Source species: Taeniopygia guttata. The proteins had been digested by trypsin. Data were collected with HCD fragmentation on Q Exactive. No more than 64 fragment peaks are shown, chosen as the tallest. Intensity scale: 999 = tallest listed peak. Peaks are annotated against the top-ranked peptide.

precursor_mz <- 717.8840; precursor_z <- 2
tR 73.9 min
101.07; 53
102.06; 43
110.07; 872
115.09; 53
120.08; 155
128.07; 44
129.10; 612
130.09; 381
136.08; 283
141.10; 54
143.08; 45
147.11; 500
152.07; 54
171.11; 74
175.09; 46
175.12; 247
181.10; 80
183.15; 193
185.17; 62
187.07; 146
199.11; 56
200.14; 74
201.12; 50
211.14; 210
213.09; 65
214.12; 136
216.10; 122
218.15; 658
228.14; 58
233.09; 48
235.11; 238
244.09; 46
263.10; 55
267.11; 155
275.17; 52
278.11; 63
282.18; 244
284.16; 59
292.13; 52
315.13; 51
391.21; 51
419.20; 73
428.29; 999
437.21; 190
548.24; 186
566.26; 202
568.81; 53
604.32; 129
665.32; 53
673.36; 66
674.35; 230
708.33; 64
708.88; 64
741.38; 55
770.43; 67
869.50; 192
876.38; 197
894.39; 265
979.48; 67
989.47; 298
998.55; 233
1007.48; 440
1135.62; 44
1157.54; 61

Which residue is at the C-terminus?
K = lysine.

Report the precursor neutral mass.
Result 1433.753 Da; calc: (m/z − 1.00728) × 2.

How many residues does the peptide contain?
Peptide length = 13 residues.

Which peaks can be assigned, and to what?
147.11 [y1] | 218.15 [y2] | 428.29 [y4] | 770.43 [y7] | 869.50 [y8] | 998.55 [y9] | 1135.62 [y10] | 187.07 [b2] | 437.21 [b4] | 566.26 [b5] | 665.32 [b6] | 894.39 [b8] | 1007.48 [b9] | 129.10 [y1-H2O] | 130.09 [y1-NH3] | 200.14 [y2-H2O] | 201.12 [y2-NH3] | 419.20 [b4-H2O] | 548.24 [b5-H2O] | 876.38 [b8-H2O] | 989.47 [b9-H2O] | 102.06 [a1] | 979.48 [a9] | 708.88 [prec-H2O²⁺] | 171.11 [int(GI)] | 183.15 [int(IP-CO)] | 211.14 [int(IP)] | 228.14 [int(NI)] | 267.11 [int(HE)] | 282.18 [int(PLA)] | 110.07 [Imm-H]

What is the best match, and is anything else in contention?
EGIHEVDNIPLAK
Probability: 0.99

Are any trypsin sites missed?
Missed sites: 0.